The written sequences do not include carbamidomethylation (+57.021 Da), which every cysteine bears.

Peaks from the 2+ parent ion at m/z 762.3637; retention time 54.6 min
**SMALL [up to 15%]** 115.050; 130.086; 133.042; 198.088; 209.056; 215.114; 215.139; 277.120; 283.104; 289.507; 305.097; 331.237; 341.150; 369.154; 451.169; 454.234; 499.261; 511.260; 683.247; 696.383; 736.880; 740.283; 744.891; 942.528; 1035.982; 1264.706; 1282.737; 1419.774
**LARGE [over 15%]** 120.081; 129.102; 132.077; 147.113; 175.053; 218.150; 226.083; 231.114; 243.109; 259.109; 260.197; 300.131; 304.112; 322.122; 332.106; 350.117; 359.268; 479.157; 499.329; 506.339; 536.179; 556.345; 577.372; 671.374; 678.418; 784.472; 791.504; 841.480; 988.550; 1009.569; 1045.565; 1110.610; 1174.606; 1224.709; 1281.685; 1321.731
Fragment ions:
m/z 147.113: y1
m/z 218.150: y2
m/z 331.237: y3
m/z 499.329: y5
m/z 556.345: y6
m/z 671.374: y7
m/z 841.480: y9
m/z 988.550: y10
m/z 1045.565: y11
m/z 1174.606: y12
m/z 350.117: b2
m/z 479.157: b3
m/z 536.179: b4
m/z 683.247: b5
m/z 740.283: b6
m/z 129.102: y1-H2O
m/z 130.086: y1-NH3
m/z 332.106: b2-H2O
m/z 175.053: a1
m/z 322.122: a2
m/z 451.169: a3
m/z 259.109: FE-H2O internal
m/z 277.120: FE internal
m/z 120.081: imm. F
m/z 133.042: imm. C(cam)
Peptide: [Acetyl]-CFEGFGIDGPAIAK [99%]
Modified residues: acetylation on the N-terminus; Chemical formula: C69H102N16O21S; Calculated mass: 1522.7126 Da; Precursor mass error: +0.2 ppm; Matched intensity: 55%; Backbone bonds with an ion: 11 of 13; From protein: Complement factor H (CFH, P08603); Organism: Homo sapiens

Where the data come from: Species of origin: Homo sapiens. The sample was digested using trypsin. Fragmentation = HCD.